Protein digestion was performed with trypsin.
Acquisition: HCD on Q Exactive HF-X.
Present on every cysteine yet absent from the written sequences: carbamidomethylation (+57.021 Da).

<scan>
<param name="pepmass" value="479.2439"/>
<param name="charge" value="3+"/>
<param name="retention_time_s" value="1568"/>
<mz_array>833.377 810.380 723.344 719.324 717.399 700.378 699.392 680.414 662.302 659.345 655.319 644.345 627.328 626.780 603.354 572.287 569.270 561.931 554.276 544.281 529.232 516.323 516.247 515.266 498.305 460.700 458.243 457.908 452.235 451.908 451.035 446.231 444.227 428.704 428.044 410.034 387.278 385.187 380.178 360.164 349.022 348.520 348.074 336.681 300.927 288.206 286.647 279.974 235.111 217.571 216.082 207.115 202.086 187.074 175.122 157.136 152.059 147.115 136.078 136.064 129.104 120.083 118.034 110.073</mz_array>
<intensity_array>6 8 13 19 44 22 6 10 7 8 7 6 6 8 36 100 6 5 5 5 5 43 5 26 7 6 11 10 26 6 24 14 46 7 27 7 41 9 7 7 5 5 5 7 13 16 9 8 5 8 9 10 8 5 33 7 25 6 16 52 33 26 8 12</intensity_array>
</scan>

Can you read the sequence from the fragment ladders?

Converting the precursor at m/z 479.2439 (3+) to neutral mass gives 1434.710 Da.

y series read C-terminus first; origin at water plus a proton (19.018):
y1 175.122: +156.104 = R
y2 288.206: +113.084 = L/I
y3 387.278: +99.072 = V
y4 516.323: +129.045 = E
y5 603.354: +87.031 = S
y6 717.399: +114.045 = N
Remaining mass between the last y ion and MH+: 718.32 = an unread stretch

b-ion ladder, read starting at the N-terminus, from a single proton (1.007):
b? 444.227: +443.220 = an unread stretch
b? 515.266: +71.039 = A
b? 572.287: +57.021 = G
b? 719.324: +147.037 = M(+15.99)
b? 833.377: +114.053 = N

These steps get as far as <gap 443.220>AGM[+15.9949]NSEVLR, leaving the gaps open. Any L could be I.

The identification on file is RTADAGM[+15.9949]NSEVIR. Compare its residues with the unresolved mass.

RTAD accounts for the 443.220 gap (calc. 443.213).
Total: 1434.689 Da calculated, 1434.710 Da from the precursor.

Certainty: very strong
Peak identities:
175.122 → y1
288.206 → y2
387.278 → y3
516.323 → y4
603.354 → y5
717.399 → y6
444.227 → b4
515.266 → b5
572.287 → b6
286.647 → b6++
719.324 → b7
360.164 → b7++
833.377 → b8
460.700 → b9++
498.305 → y4-H2O
699.392 → y6-H2O
700.378 → y6-NH3
554.276 → b6-H2O
457.908 → prec-CH4SO+++
187.074 → internal AD
202.086 → internal NS
458.243 → prec-CH4SO+++ isotope